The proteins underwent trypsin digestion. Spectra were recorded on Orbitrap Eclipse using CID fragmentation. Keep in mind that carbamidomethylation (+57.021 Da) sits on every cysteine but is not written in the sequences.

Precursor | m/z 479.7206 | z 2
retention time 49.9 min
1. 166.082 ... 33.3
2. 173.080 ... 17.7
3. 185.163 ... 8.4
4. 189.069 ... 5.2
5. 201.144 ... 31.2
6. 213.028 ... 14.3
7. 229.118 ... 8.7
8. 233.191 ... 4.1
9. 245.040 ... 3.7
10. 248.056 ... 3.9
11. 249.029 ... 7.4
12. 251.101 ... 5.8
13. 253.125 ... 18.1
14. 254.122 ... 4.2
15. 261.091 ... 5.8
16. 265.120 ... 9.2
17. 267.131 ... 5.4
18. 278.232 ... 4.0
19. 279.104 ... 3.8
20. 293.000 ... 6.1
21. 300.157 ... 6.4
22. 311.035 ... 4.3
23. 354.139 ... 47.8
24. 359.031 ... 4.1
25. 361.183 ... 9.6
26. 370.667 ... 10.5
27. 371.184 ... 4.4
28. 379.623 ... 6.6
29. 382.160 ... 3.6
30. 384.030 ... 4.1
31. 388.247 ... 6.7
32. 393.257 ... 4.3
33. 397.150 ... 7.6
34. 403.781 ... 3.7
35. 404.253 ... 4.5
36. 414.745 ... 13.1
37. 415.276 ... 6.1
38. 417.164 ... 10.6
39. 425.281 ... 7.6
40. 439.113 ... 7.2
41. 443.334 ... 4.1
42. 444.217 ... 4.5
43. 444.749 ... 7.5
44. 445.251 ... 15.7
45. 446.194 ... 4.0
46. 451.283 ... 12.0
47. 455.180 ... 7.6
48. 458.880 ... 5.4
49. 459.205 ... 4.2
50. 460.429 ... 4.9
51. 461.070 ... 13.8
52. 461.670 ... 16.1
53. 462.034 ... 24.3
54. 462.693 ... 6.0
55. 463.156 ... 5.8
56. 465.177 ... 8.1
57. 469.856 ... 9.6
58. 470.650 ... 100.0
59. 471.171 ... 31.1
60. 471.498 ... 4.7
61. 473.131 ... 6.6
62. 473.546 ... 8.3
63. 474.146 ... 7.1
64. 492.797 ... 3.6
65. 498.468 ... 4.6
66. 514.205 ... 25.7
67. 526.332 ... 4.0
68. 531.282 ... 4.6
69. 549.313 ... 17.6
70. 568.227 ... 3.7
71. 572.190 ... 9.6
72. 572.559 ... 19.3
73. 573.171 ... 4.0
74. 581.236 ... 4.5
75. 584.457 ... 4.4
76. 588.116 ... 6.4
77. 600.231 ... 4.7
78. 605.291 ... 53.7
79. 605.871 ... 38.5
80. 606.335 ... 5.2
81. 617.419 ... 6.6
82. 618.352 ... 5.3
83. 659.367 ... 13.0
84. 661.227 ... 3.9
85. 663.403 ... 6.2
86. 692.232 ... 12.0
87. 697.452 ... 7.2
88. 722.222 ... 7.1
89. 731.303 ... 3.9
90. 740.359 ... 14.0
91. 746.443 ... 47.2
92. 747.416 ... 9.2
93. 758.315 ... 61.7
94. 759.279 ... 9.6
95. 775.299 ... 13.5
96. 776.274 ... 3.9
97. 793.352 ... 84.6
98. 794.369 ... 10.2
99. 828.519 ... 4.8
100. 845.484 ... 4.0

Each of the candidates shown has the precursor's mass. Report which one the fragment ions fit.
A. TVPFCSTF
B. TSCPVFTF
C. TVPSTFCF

Choice A (TVPFCSTF).

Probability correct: 98%
Peak assignments:
ion	m/z
y1	166.082
y2	267.131
b4	445.251
y4	514.205
b5	605.291
y6	758.315
b7	793.352
b7 13C	794.369